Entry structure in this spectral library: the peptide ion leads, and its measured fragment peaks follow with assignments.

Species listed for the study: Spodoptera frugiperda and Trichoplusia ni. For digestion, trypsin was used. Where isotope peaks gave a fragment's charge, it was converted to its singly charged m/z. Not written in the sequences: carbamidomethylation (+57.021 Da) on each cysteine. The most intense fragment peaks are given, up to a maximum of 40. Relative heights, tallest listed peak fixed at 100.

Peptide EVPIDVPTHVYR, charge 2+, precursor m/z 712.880
175.12 2 y(1)
183.11 3
183.15 18 int(PI-28)
184.11 1
187.11 1
201.12 19 a(2)
211.14 8 int(PI)
228.13 1
229.12 2 b(2)
244.17 2
249.12 2
256.15 1
277.12 1
284.14 9
315.24 1
326.17 45 b(3)
338.18 1 y(2)
386.71 3 y(6)(2+)
397.24 11
425.24 11 int(VPID)
430.25 5
435.24 2 int(VPTH)
436.24 2 y(7)(2+)
470.21 7
493.76 2 y(8)(2+)
519.48 1
550.30 1 y(9)(2+)
588.31 2
675.36 1 y(5)
676.35 2
685.42 2
704.36 2 prec-17(2+)
755.38 4 y(6)-17
772.41 100 y(6)
871.48 28 y(7)
986.51 58 y(8)
1099.59 9 y(9)
1175.62 2
1178.64 3 y(10)-18
1196.64 78 y(10)
How sure: very strong, 99%

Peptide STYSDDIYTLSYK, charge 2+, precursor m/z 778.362
129.10 4 y(1)-18
136.08 100 imm. Y
143.08 12
147.11 9 y(1)
161.09 20 a(2)
171.08 7 b(2)-18
189.09 18 b(2)
223.11 13 int(YS-28)
232.14 6
237.12 12 int(TY-28)
251.10 11 int(YS)
265.12 4 int(TY)
310.18 13 y(2)
318.09 10 int(SDD)
334.14 20 b(3)-18
348.12 5 int(YSD-18)
360.19 4
366.13 3 int(YSD)
397.21 30 y(3)
431.18 6 int(SDDI)
447.23 6
465.24 2 int(YTLS)
481.16 11 int(YSDD)
493.23 5 int(DIYT)
510.29 18 y(4)
566.25 4
576.23 2
594.24 5
611.34 28 y(5)
651.23 2 b(6)-18
677.28 6
774.40 48 y(6)
790.36 4
887.49 17 y(7)
1002.51 21 y(8)
1117.54 42 y(9)
1186.57 8 y(10)-18
1204.57 93 y(10)
1350.62 2 y(11)-17
1367.64 41 y(11)
How sure: very strong, 99%

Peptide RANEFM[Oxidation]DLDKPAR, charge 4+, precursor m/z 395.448
120.08 74 imm. F
129.10 56
130.09 26
136.08 48
147.11 100
175.12 8 y(1)
176.11 7
178.24 9
187.14 21
201.12 8
217.14 9
221.13 36
226.12 18
228.14 18 b(2)
231.11 15
240.13 8
246.16 7 y(2)
248.16 75
249.12 23
268.13 13
278.14 20
294.18 7
297.16 81
299.14 8
325.15 18
339.68 20
342.19 31 b(3)
343.21 51 y(3)
368.19 60
377.22 13
407.73 7 y(7)(2+)
443.24 21 a(4)
465.25 21
471.23 38 b(4)
471.30 31 y(4)
586.33 30 y(5)
606.35 7
628.31 8
677.39 7
814.44 8 y(7)
How sure: very strong, 99%